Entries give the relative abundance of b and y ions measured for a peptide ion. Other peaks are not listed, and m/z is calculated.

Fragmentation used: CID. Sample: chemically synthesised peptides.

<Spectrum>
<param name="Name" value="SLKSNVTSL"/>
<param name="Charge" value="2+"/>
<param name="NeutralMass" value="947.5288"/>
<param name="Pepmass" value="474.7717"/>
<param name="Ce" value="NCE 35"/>
<mzs>132.102 201.123 208.629 219.134 315.184 320.182 329.218 365.708 409.224 416.250 419.250 431.256 530.293 533.293 620.325 629.362 730.409 748.420 817.441 861.504</mzs>
<intensities>1 22 1 64 1 44 9 10 20 4 5 1 11 2 15 75 100 60 38 1</intensities>
<ion>"y1" "b2" "b4^2" "y2" "b6^2" "y3" "b3" "b7^2" "b8^2" "b4" "y4" "y8^2" "b5" "y5" "y6" "b6" "b7" "y7" "b8" "y8"</ion>
</Spectrum>

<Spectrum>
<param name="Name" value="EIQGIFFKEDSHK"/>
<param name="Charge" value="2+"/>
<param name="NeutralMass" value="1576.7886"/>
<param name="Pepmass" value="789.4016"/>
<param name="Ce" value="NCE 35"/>
<mzs>243.134 284.172 371.193 371.204 372.188 428.214 445.722 482.269 486.231 519.256 541.298 604.303 604.309 615.273 668.338 688.366 716.349 724.880 743.368 835.435 890.437 963.530 1037.505 1092.572 1150.589 1207.599 1207.611 1294.631 1335.669 1431.690</mzs>
<intensities>6 5 35 35 13 15 2 1 14 7 15 16 16 20 47 10 62 9 24 6 32 2 100 11 8 75 75 7 5 14</intensities>
<ion>"b2" "y2" "b3" "y3" "y6^2" "b4" "y7^2" "b8^2" "y4" "y8^2" "b5" "b10^2" "y10^2" "y5" "y11^2" "b6" "b12^2" "y12^2" "y6" "b7" "y7" "b8" "y8" "b9" "y9" "b10" "y10" "b11" "y11" "b12"</ion>
</Spectrum>

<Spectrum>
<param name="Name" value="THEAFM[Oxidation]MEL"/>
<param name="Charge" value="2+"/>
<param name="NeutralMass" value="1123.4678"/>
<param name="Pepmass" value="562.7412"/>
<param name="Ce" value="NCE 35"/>
<mzs>220.100 239.114 261.145 367.152 368.156 392.185 432.673 439.194 497.194 512.217 539.220 586.262 686.289 733.297 757.326 864.338 886.369 993.380</mzs>
<intensities>1 1 9 2 1 6 8 3 100 1 13 7 1 17 1 14 1 16</intensities>
<ion>"b4^2" "b2" "y2" "b6^2" "b3" "y3" "b7^2" "b4" "b8^2" "y8^2" "y4" "b5" "y5" "b6" "y6" "b7" "y7" "b8"</ion>
</Spectrum>

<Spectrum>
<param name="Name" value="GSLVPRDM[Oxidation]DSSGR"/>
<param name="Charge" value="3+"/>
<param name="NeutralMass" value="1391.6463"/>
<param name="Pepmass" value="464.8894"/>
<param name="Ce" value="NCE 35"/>
<mzs>145.061 175.119 232.140 258.145 261.119 305.687 319.172 334.637 357.213 392.151 406.204 436.718 454.266 470.201 494.232 518.727 537.748 568.262 609.775 610.367 624.804 668.267 668.320 725.394 783.294 872.429 987.456</mzs>
<intensities>1 1 1 6 1 1 1 1 17 1 1 2 1 1 1 100 1 21 1 1 8 1 1 1 1 1 1</intensities>
<ion>"b2" "y1" "y2" "b3" "y5^2" "b6^2" "y3" "y6^2" "b4" "y7^2" "y4" "b8^2" "b5" "y8^2" "b9^2" "y9^2" "b10^2" "y10^2" "b12^2" "b6" "y11^2" "y6" "y12^2" "b7" "y7" "b8" "b9"</ion>
</Spectrum>

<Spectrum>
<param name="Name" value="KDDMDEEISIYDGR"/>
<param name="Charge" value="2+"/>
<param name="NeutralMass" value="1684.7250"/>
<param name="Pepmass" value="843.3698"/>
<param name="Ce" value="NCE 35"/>
<mzs>244.129 347.167 359.156 412.219 432.158 490.197 510.231 541.262 605.224 623.315 664.295 670.290 710.347 727.803 734.266 756.314 779.322 823.431 863.309 952.473 976.393 1063.425 1081.516 1176.509 1196.543 1327.583 1339.572 1442.610 1454.599 1511.621 1557.637</mzs>
<intensities>2 7 13 2 2 7 37 1 41 19 1 2 100 1 9 3 13 47 18 41 45 21 88 30 40 32 9 28 65 3 40</intensities>
<ion>"b2" "y3" "b3" "y7^2" "b7^2" "b4" "y4" "y9^2" "b5" "y5" "y11^2" "b11^2" "y6" "b12^2" "b6" "b13^2" "y13^2" "y7" "b7" "y8" "b8" "b9" "y9" "b10" "y10" "y11" "b11" "y12" "b12" "b13" "y13"</ion>
</Spectrum>

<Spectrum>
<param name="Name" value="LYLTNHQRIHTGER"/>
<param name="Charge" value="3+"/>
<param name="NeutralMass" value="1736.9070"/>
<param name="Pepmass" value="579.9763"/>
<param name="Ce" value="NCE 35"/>
<mzs>175.119 181.095 231.619 277.155 304.162 361.183 390.239 434.741 435.727 462.231 491.286 498.770 513.778 567.300 599.290 605.329 638.849 689.373 712.374 717.884 731.387 742.388 782.405 812.919 868.475 870.447 996.533 1026.548 1133.592 1139.632 1247.635 1434.760 1461.767</mzs>
<intensities>1 1 1 11 2 1 2 3 2 4 2 7 4 11 4 1 4 1 2 1 100 4 7 17 1 1 1 1 1 1 1 1 1</intensities>
<ion>"y1" "y3^2" "y4^2" "b2" "y2" "y3" "b3" "y7^2" "b7^2" "y4" "b4" "y8^2" "b8^2" "y9^2" "y5" "b5" "b10^2" "b11^2" "y6" "b12^2" "y12^2" "b6" "b13^2" "y13^2" "y7" "b7" "y8" "b8" "y9" "b9" "y10" "b12" "y12"</ion>
</Spectrum>

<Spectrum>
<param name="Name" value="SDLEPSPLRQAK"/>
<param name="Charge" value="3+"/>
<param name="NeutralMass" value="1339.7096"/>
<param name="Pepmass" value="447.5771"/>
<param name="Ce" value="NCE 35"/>
<mzs>147.113 203.066 218.150 316.150 346.208 356.727 400.243 448.769 498.261 502.310 513.291 542.246 562.291 569.833 597.809 615.394 627.346 629.278 712.446 799.478 896.531</mzs>
<intensities>1 15 1 9 1 14 5 1 1 1 23 1 1 100 2 1 5 1 7 1 1</intensities>
<ion>"y1" "b2" "y2" "b3" "y3" "y6^2" "y7^2" "y8^2" "b9^2" "y4" "y9^2" "b5" "b10^2" "y10^2" "b11^2" "y5" "y11^2" "b6" "y6" "y7" "y8"</ion>
</Spectrum>

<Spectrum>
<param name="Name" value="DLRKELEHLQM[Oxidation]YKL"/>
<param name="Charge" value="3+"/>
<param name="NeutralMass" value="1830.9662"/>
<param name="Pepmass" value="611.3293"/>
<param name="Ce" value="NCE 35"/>
<mzs>193.113 212.134 229.118 257.161 260.197 321.682 378.224 385.219 406.223 423.260 442.745 474.752 511.275 513.314 539.273 567.817 570.296 595.816 631.846 642.357 660.337 698.354 705.364 724.384 755.441 786.896 802.435 811.438 850.943 858.977 884.484 948.497 1021.543 1077.540 1134.627 1190.624 1262.685 1409.721</mzs>
<intensities>1 1 4 1 3 1 1 3 2 5 3 11 31 7 5 54 8 17 16 6 2 11 33 4 25 100 8 14 37 3 10 3 2 1 2 1 1 1</intensities>
<ion>"b3^2" "y3^2" "b2" "b4^2" "y2" "b5^2" "b6^2" "b3" "y6^2" "y3" "b7^2" "y7^2" "b8^2" "b4" "y8^2" "b9^2" "y4" "y9^2" "b10^2" "b5" "y10^2" "y5" "b11^2" "y11^2" "b6" "b12^2" "y12^2" "y6" "b13^2" "y13^2" "b7" "y7" "b8" "y8" "b9" "y9" "b10" "b11"</ion>
</Spectrum>

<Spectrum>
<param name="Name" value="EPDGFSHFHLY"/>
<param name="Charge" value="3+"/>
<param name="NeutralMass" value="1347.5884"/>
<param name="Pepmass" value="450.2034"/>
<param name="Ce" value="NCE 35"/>
<mzs>182.081 227.103 290.150 295.165 342.130 358.679 385.659 402.195 432.224 459.193 475.730 504.240 546.219 561.754 579.293 584.265 610.280 633.251 716.352 770.310 803.383 1007.473</mzs>
<intensities>1 1 1 1 1 2 1 100 3 1 29 77 1 84 1 1 1 1 1 1 1 1</intensities>
<ion>"y1" "b2" "y4^2" "y2" "b3" "y5^2" "b7^2" "y6^2" "y3" "b8^2" "y7^2" "y8^2" "b5" "y9^2" "y4" "b10^2" "y10^2" "b6" "y5" "b7" "y6" "y8"</ion>
</Spectrum>

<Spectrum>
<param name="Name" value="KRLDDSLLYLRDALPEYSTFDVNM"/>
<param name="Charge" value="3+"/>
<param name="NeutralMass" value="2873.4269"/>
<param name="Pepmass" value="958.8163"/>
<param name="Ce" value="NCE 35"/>
<mzs>285.203 358.190 363.170 398.287 414.732 471.274 478.197 513.314 552.806 609.348 625.265 628.341 687.399 715.373 726.313 744.912 780.431 813.345 828.457 829.380 836.973 885.499 885.922 941.541 950.020 976.408 1023.996 1031.552 1075.068 1080.538 1104.605 1105.451 1125.592 1181.567 1199.126 1202.503 1217.689 1256.640 1295.623 1306.174 1315.588 1363.195 1373.673 1373.790 1386.625 1488.817 1501.651 1559.854 1657.753 1672.938 1769.991 1770.837 1933.900</mzs>
<intensities>1 1 1 1 1 1 1 1 1 1 1 3 2 1 1 4 8 2 4 2 100 3 2 4 2 1 1 19 5 1 1 1 4 1 13 21 1 18 1 29 2 3 1 1 1 1 1 1 1 1 1 1 1</intensities>
<ion>"b2" "b6^2" "y3" "b3" "b7^2" "b8^2" "y4" "b4" "b9^2" "b10^2" "y5" "b5" "b11^2" "b6" "y6" "b12^2" "b13^2" "y7" "b7" "y14^2" "b14^2" "b15^2" "y15^2" "b8" "b16^2" "y8" "y17^2" "b17^2" "b18^2" "y18^2" "b9" "y9" "b19^2" "y20^2" "b20^2" "y10" "b10" "b21^2" "y22^2" "b22^2" "y11" "b23^2" "y23^2" "b11" "y12" "b12" "y13" "b13" "y14" "b14" "b15" "y15" "y16"</ion>
</Spectrum>